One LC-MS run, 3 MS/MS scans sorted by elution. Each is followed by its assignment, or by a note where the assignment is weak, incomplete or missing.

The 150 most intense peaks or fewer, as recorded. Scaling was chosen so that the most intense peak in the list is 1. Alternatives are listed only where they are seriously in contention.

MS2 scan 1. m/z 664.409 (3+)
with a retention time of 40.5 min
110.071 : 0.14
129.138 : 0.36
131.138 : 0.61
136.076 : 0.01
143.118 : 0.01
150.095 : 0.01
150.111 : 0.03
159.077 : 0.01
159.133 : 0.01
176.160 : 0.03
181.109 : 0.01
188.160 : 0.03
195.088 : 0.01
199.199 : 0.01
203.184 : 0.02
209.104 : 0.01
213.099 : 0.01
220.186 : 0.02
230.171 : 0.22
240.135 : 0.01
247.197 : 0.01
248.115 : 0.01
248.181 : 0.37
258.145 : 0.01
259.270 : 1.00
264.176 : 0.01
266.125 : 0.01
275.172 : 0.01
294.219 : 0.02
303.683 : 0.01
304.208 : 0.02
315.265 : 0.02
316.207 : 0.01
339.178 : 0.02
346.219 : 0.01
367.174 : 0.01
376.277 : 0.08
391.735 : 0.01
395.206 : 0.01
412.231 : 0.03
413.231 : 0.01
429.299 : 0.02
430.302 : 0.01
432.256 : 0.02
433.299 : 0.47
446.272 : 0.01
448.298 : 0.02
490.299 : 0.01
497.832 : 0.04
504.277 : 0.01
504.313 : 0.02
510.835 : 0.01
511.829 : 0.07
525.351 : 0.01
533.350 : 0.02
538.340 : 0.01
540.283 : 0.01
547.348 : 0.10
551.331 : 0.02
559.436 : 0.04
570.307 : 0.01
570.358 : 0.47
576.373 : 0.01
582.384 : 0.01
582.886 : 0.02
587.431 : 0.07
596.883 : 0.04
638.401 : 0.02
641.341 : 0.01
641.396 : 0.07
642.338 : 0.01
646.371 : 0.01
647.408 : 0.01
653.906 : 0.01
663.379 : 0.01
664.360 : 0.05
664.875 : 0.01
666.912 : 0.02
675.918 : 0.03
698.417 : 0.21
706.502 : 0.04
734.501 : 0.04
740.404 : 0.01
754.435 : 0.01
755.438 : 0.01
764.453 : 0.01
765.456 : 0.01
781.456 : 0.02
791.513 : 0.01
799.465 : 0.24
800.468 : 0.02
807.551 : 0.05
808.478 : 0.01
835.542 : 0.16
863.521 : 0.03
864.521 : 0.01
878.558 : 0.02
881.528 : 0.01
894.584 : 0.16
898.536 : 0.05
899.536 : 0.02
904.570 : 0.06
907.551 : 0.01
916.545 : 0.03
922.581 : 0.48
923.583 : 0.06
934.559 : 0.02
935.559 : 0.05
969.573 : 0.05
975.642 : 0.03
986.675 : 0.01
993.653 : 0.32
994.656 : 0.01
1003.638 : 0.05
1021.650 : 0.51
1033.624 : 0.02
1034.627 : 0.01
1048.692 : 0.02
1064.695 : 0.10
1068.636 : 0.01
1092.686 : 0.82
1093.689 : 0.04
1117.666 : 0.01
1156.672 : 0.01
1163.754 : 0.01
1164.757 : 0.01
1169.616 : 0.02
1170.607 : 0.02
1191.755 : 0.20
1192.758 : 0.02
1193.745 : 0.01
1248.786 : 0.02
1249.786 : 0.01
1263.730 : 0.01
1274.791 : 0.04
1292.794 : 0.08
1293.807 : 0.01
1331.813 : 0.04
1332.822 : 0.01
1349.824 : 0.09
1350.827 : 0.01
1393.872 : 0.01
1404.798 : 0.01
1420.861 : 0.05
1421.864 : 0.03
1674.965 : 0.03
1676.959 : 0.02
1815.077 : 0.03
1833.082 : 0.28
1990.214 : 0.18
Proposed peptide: (tmt)-K(tmt)FTSVAVTGAHGK(tmt) picked at isotope +1 - 99%
Chemical formula: C82[13C]12H155N20[15N]3O23; Explained intensity: 68%; Measured neutral mass: 1990.205 Da (M+1 peak)
Explained peaks:
376.28  y1
433.30  y2
570.36  y3
641.40  y4
698.42  y5
799.47  y6
898.54  y7
969.57  y8
1068.64  y9
587.43  b1
294.22  b1^2
734.50  b2
835.54  b3
922.58  b4
1021.65  b5
1092.69  b6
1191.76  b7
1292.79  b8
1349.82  b9
1420.86  b10
781.46  y6-H2O
904.57  b4-H2O
1003.64  b5-H2O
1274.79  b8-H2O
1331.81  b9-H2O
559.44  a1
706.50  a2
807.55  a3
894.58  a4
993.65  a5
1064.70  a6
1163.75  a7
1990.21  precursor
159.08  internal TG
181.11  internal AH-CO
195.09  internal HG
209.10  internal AH
240.14  internal SVA-H2O
258.15  internal SVA
266.13  internal GAH
367.17  internal TGAH
110.07  immonium H
230.17  cleaved tag
129.14  tag reporter
131.14  tag reporter
800.47  y6 13C
899.54  y7 13C
923.58  b4 13C
994.66  a5 13C
1093.69  b6 13C
1164.76  a7 13C
1192.76  b7 13C
1293.81  b8 13C
1332.82  b9-H2O 13C
1350.83  b9 13C
1421.86  b10 13C

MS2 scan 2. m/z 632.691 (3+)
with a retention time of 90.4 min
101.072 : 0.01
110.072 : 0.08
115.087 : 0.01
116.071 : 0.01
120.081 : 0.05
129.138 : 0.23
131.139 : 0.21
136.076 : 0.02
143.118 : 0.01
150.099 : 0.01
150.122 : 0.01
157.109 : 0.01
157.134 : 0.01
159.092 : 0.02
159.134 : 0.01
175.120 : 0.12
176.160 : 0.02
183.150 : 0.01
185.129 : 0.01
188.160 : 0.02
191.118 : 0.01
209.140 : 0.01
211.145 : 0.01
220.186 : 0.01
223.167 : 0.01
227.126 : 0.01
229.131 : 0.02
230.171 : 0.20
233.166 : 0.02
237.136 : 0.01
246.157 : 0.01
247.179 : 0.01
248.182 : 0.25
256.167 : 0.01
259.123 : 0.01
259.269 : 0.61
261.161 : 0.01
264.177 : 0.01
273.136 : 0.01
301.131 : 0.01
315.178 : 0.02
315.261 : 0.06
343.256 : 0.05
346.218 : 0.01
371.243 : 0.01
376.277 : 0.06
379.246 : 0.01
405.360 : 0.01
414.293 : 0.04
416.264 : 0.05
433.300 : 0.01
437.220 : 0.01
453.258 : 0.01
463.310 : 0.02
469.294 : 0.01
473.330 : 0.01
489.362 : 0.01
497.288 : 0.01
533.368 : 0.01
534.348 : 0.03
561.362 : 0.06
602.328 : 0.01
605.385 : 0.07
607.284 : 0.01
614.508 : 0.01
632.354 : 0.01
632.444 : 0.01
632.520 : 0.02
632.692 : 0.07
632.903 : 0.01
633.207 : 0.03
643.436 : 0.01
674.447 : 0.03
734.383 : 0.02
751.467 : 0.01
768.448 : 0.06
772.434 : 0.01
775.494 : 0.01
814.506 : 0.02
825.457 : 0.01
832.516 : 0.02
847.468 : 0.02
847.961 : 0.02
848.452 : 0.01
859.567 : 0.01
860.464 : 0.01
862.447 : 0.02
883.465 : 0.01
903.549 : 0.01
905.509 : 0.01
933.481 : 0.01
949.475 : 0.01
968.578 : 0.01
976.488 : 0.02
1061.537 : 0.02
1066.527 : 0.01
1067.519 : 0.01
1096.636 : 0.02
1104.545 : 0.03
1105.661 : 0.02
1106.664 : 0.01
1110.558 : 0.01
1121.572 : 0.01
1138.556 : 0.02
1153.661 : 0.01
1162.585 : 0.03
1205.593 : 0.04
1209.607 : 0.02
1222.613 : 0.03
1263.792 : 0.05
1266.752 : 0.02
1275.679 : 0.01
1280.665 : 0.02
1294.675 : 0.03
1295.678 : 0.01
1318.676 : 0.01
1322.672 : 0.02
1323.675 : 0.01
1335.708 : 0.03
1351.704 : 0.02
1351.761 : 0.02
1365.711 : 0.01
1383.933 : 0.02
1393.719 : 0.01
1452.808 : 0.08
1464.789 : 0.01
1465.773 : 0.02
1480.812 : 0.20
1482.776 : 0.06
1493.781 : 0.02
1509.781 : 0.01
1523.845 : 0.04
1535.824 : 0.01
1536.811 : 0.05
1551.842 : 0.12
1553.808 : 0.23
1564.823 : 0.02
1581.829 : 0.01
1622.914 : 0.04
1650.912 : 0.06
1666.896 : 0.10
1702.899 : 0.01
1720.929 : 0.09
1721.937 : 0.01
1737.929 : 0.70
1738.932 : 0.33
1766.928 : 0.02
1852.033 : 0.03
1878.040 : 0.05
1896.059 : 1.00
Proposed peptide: not identified
Measured neutral mass: 1895.051 Da

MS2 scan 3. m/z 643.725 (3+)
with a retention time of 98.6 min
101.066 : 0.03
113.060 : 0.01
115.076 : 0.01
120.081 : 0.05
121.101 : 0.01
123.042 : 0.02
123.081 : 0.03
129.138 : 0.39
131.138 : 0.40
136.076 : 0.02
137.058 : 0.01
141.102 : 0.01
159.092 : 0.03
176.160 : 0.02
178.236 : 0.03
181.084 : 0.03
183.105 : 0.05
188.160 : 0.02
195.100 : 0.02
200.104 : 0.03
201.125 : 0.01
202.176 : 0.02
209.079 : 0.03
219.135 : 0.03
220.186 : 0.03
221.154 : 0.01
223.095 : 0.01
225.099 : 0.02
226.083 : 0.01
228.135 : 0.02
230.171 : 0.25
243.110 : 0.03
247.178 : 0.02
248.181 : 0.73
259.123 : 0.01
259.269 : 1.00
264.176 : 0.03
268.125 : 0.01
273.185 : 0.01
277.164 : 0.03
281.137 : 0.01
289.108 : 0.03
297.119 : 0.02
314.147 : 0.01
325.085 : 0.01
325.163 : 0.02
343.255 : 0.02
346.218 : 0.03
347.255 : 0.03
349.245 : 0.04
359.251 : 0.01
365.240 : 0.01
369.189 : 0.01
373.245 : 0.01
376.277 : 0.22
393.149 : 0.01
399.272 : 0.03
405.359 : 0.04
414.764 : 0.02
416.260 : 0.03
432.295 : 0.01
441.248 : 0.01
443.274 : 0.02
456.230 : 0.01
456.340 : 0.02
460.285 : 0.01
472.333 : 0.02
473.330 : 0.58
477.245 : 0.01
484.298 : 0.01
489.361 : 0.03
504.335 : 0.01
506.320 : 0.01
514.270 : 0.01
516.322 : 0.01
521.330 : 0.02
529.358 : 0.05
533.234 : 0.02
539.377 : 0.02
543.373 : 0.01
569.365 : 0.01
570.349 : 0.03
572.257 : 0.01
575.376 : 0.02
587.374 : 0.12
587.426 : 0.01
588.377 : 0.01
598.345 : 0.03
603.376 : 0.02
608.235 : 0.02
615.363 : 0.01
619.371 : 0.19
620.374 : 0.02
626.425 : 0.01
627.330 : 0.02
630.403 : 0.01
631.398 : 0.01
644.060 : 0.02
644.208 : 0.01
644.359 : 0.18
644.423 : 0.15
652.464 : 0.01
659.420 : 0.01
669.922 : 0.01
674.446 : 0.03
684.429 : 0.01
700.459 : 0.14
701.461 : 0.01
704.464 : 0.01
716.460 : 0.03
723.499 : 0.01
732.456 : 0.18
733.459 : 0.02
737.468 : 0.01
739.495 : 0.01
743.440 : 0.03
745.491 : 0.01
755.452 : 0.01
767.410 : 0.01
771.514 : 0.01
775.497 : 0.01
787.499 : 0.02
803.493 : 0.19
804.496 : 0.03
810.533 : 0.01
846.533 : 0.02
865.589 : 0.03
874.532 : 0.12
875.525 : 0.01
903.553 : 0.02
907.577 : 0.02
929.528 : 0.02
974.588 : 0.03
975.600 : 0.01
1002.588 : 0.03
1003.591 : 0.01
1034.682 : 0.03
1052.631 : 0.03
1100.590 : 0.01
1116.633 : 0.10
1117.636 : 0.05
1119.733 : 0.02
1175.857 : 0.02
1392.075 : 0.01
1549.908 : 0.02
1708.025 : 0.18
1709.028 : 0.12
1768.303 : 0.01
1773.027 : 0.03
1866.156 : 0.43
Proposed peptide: (tmt)-ILM(diox)LAAQNILNPK(tmt) - 90%
Chemical formula: C81[13C]8H155N19[15N]2O23S; Explained intensity: 39%; Measured neutral mass: 1928.153 Da
Explained peaks:
376.28  y1
473.33  y2
587.37  y3
700.46  y4
343.26  b1
456.34  b2
619.37  b3
732.46  b4
803.49  b5
874.53  b6
1002.59  b7
1116.63  b8
359.25  y1-NH3
569.37  y3-H2O
570.35  y3-NH3
704.46  a4
775.50  a5
846.53  a6
314.15  internal AQN
230.17  cleaved tag
129.14  tag reporter
131.14  tag reporter
588.38  y3 13C
620.37  b3 13C
701.46  y4 13C
733.46  b4 13C
804.50  b5 13C
1003.59  b7 13C
1117.64  b8 13C

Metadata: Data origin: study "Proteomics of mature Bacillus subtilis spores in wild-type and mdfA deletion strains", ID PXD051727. The origin of the sample is Bacillus subtilis PY79. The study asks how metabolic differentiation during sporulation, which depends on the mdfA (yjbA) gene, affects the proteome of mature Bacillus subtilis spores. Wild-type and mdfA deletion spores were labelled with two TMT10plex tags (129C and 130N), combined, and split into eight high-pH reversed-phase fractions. Conditions of this sample: strain: PY79; material: mature spores; extract: high pH reversed-phase peptide fraction; fraction: 8. Proteolysis: trypsin. Instrument of acquisition: Orbitrap Fusion.